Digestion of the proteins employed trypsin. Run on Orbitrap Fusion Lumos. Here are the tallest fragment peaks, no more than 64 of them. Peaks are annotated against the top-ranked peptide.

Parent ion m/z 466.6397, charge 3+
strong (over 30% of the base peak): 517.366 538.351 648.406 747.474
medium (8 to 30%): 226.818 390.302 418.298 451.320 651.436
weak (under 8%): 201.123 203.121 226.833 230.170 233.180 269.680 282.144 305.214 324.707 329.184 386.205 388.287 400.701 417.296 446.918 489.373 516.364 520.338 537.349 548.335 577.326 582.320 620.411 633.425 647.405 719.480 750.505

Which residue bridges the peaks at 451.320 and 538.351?
The gap equals 87.031 and corresponds to serine (S), which has a residue mass of 87.032.

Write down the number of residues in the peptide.
The peptide has 7 residues.

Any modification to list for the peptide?
Yes, namely a TMTpro tag on the N-terminus and a TMTpro tag on K7.

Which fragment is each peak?
451.320 y1, 538.351 y2, 269.680 y2^2, 651.436 y3, 750.505 y4, 418.298 b1, 517.366 b2, 648.406 b3, 747.474 b4, 520.338 y2-H2O, 633.425 y3-H2O, 390.302 a1, 489.373 a2, 620.411 a3, 719.480 a4, 201.123 internal IS, 305.214 tag ion

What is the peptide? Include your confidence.
- [TMTpro]-LVMVISK[TMTpro]: confident